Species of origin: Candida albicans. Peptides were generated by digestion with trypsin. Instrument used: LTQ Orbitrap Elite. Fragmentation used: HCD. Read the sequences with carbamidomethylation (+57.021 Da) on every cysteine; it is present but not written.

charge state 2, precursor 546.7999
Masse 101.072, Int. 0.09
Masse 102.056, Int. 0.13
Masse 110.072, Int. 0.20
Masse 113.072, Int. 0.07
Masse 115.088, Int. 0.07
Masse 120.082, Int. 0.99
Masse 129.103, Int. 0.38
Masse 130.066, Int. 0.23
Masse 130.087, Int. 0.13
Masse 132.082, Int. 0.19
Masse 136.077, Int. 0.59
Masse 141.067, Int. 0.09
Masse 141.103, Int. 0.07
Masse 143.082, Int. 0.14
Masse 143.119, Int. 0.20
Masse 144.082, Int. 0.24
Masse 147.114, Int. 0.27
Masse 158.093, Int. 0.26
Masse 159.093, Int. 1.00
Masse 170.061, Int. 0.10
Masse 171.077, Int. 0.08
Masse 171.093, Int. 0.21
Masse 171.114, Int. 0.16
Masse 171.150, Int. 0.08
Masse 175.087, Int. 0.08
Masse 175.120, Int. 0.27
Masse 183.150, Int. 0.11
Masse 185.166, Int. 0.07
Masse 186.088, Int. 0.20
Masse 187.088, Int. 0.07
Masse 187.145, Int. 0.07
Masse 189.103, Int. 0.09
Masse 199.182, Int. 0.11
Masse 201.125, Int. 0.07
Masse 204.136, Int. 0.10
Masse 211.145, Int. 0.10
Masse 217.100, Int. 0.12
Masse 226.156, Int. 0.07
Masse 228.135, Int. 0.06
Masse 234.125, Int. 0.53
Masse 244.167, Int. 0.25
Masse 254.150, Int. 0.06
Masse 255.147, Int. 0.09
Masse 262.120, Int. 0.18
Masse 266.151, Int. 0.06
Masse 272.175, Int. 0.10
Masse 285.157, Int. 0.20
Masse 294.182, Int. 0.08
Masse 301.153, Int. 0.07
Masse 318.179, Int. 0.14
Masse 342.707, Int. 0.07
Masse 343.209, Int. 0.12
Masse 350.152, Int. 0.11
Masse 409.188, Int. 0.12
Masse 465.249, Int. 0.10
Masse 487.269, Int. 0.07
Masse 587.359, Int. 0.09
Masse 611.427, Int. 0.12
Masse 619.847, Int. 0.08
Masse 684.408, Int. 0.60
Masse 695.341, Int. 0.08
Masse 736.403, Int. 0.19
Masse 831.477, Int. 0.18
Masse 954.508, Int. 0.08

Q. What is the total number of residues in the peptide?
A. It has 9 residues.

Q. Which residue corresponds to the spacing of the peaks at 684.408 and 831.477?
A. The two peaks differ by 147.069; this matches phenylalanine (F), residue mass 147.068.

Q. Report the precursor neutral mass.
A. 1091.585 Da, from (m/z − 1.00728) × 2.

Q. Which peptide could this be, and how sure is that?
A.
#1 NFFPTTLPR - 99%

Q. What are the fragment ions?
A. y1 +R = 175.120, y2 +P = 272.175, y5 +TTL = 587.359, y5^2+ = 294.182, y6 +P = 684.408, y6^2+ = 342.707, y7 +F = 831.477, b2 +NF = 262.120, b3 +F = 409.188, y1-NH3 = 158.093, y2-NH3 = 255.147, a2 = 234.125, immonium F = 120.082

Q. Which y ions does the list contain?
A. y1, y2, y5, y6 and y7.

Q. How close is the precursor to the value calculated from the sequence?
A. The mass error is +8.1 ppm, as the calculated m/z is 546.7955.

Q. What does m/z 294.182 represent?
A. The m/z 294.182 peak is y5^2+, meaning the last 5 residues (TTLPR), charge 2+.

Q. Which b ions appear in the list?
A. b2 and b3.